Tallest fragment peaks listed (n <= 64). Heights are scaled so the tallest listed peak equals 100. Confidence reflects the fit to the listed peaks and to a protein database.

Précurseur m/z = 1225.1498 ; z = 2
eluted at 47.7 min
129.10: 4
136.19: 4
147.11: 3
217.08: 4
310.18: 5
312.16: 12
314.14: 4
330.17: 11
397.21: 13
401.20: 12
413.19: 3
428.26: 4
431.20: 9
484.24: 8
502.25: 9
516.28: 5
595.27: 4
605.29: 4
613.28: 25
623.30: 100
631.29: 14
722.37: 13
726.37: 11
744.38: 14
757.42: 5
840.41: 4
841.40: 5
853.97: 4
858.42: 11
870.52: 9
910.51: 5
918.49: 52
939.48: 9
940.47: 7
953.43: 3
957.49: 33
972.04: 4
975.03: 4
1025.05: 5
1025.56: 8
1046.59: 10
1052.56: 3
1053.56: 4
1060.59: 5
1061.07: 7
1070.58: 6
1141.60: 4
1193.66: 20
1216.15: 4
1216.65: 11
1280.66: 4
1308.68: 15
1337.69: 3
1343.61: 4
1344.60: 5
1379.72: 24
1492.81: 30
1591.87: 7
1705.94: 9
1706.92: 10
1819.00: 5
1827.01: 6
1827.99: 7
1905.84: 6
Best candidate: DTLATELNVLADFKPVVPESYK
Est. probability: 0.99
Formula: C112H177N25O36 | Error: +2.5 ppm | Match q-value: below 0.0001 | Neutral mass: 2448.285 Da | Order not shown by the fragments: D1-T2, P15-V16, P18-E19
Labelled peaks: 129.10 -> y1-18; 147.11 -> y1; 217.08 -> b2; 310.18 -> y2; 312.16 -> b3-18; 314.14 -> int(PES); 330.17 -> b3; 397.21 -> y3; 401.20 -> b4; 484.24 -> b5-18; 502.25 -> b5; 605.29 -> y5-18; 613.28 -> b6-18; 623.30 -> y5; 631.29 -> b6; 722.37 -> y6; 726.37 -> b7-18; 744.38 -> b7; 840.41 -> b8-18; 841.40 -> b8-17; 858.42 -> b8; 918.49 -> y8; 939.48 -> b9-18; 940.47 -> b9-17; 957.49 -> b9; 1025.05 -> y18^2+; 1025.56 -> y18^2+ iso1; 1046.59 -> y9; 1052.56 -> b10-18; 1053.56 -> b10-18 iso1; 1070.58 -> b10; 1141.60 -> b11; 1193.66 -> y10; 1216.15 -> precursor-18^2+; 1216.65 -> precursor-17^2+; 1308.68 -> y11; 1379.72 -> y12; 1492.81 -> y13; 1591.87 -> y14; 1819.00 -> y16; 1827.01 -> b17

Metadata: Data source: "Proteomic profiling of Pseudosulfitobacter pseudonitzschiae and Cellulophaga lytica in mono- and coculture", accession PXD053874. The study covers Cellulophaga lytica and Pseudosulfitobacter pseudonitzschiae. Recorded for this sample: material: cells from agar colonies; medium: RMAR agar (1.2% agar). The digesting enzyme was trypsin. These are HCD spectra acquired on Orbitrap Exploris 480.